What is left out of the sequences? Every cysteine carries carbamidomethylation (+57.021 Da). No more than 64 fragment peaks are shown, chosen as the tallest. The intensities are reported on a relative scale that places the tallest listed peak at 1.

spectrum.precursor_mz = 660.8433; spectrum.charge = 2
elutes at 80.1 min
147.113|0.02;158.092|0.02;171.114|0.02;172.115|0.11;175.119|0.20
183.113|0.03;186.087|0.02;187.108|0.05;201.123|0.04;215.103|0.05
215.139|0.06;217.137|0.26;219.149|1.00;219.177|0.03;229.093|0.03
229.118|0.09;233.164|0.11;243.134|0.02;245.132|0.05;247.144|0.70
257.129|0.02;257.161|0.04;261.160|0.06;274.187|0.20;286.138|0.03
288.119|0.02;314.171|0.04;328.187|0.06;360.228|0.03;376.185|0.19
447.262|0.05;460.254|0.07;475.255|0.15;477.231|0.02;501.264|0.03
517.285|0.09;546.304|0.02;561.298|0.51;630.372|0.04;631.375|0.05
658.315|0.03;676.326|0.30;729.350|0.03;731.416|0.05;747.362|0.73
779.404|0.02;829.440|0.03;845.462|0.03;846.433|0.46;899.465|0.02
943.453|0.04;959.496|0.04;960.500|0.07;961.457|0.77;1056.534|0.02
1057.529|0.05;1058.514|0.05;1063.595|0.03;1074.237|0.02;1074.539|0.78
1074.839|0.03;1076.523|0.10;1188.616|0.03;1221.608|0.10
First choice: VFLDVADTGEVR (near certain, 99%)
Modified residues: none
Elemental formula: C58H93N15O20
Monoisotopic mass: 1319.6721 Da
Precursor mass error: -0.1 ppm
Backbone bonds with an ion: 10 of 11
From protein: Zinc finger CHCC-type domain-containing protein (Rmet_0492, Q1LR48)
Position in protein: 33-44
Species: Cupriavidus metallidurans
Measured neutral mass: 1319.672 Da
Stretches of unproven order: G9-E10
Fragment ions: 158.092 y1-17, 171.114 internal-VA, 175.119 y1, 187.108 internal-DV-28, 201.123 internal-LD-28, 215.103 internal-DV, 219.149 a2, 229.118 internal-LD, 233.164 internal-FL-28, 247.144 b2, 257.161 y2-17, 261.160 internal-FL, 274.187 y2, 286.138 internal-DVA, 288.119 internal-ADT, 328.187 internal-LDV, 360.228 b3, 376.185 internal-FLD, 447.262 a4, 460.254 y4, 475.255 b4, 561.298 y5, 658.315 y6-18, 676.326 y6, 729.350 y7-18, 747.362 y7, 846.433 y8, 943.453 y9-18, 961.457 y9, 1056.534 y10-18, 1074.539 y10, 1221.608 y11

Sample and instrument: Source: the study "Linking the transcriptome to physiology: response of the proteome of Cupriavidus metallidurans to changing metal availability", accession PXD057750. The sample under study is from Cupriavidus metallidurans CH34. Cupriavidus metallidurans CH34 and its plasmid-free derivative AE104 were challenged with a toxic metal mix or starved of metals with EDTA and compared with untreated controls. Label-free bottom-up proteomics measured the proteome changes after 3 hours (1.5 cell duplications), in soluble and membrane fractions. The sample: medium: Tris-buffered mineral salt medium with sodium gluconate. The protein sample was treated with trypsin for digestion. MS/MS on Orbitrap Exploris 480, fragmentation by HCD.